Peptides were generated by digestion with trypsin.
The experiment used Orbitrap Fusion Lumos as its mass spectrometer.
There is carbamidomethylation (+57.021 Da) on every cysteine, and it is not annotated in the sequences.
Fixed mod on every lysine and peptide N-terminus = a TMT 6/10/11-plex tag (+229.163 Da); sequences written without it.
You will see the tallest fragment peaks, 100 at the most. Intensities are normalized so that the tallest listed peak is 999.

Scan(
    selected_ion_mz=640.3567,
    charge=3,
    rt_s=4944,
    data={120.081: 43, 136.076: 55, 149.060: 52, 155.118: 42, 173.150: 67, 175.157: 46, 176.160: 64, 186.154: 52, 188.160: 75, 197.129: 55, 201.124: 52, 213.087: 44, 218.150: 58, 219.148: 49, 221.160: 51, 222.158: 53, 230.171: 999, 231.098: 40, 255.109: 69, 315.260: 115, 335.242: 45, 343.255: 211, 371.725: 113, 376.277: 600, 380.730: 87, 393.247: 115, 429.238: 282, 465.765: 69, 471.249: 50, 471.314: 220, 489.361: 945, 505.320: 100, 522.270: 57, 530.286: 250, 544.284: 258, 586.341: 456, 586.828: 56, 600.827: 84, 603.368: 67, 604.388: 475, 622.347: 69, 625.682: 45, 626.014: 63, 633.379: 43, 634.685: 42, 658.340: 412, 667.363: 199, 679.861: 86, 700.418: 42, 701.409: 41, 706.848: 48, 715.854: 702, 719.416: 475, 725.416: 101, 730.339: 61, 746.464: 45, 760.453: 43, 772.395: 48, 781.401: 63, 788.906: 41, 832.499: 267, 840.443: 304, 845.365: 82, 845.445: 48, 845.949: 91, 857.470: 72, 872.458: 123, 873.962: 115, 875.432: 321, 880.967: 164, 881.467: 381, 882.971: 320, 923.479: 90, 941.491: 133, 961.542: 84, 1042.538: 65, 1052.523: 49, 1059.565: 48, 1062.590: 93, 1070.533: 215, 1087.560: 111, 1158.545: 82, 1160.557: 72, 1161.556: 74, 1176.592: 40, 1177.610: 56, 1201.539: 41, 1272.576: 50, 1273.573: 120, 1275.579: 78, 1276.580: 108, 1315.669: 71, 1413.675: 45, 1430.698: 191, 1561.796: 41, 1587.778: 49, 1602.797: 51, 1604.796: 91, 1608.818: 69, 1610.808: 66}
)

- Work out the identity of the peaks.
  - 213.087: TE-H2O internal
- 230.171: whole tag
- 231.098: TE internal
- 315.260: a1
- 343.255: b1
- 371.725: b4++
- 376.277: y1
- 429.238: b5++
- 471.249: b6-NH3++
- 471.314: b2
- 489.361: y2
- 544.284: b7++
- 586.341: b3
- 600.827: b8++
- 604.388: y3
- 634.685: parent-NH3+++
- 658.340: b9++
- 667.363: y9++
- 701.409: y4-H2O
- 706.848: b10-H2O++
- 715.854: b10++
- 719.416: y4
- 725.416: b4-NH3
- 772.395: b11++
- 788.906: y11++
- 832.499: y5
- 840.443: b5-NH3
- 857.470: b5
- 941.491: b6-NH3
- 961.542: y6
- 1059.565: a7
- 1062.590: y7
- 1070.533: b7-NH3
- 1087.560: b7
- 1177.610: y8
- 1315.669: b9
- 1413.675: b10-NH3
- 1430.698: b10

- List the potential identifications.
  LQDRDTEIDDLK (99%)